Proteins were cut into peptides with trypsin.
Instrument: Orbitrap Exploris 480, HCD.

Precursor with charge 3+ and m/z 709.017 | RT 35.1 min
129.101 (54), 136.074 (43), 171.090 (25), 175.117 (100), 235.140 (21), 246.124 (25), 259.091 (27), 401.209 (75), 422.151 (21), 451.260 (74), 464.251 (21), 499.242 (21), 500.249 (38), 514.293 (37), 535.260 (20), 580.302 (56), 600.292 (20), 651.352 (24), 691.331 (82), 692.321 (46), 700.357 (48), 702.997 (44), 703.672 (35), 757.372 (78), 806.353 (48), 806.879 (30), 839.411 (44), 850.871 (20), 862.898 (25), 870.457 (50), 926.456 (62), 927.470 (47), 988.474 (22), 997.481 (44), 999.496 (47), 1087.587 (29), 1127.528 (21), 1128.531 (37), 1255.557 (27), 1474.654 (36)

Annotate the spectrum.
175.117 = y1, 401.209 = y3, 514.293 = y4, 651.352 = y5, 839.411 = y7, 997.481 = y9, 499.242 = y9 2+, 1255.557 = y11, 700.357 = b6, 757.372 = b7, 870.457 = b8, 999.496 = b9, 1128.531 = b10, 600.292 = b11 2+, 1474.654 = b14, 862.898 = b16 2+, 702.997 = parent-H2O 3+, 259.091 = internal-EE

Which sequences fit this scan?
REVDSIGLEEASGMHLPER
Match probability: 0.99

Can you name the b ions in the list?
b6, b7, b8, b9, b10, b11, b14 and b16.

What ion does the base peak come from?
m/z 175.117 corresponds to y1, i.e. the last residue (R), charge 1+.

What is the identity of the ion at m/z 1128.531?
Ion b10 is the peak at m/z 1128.531: the first 10 residues (REVDSIGLEE), charge 1+.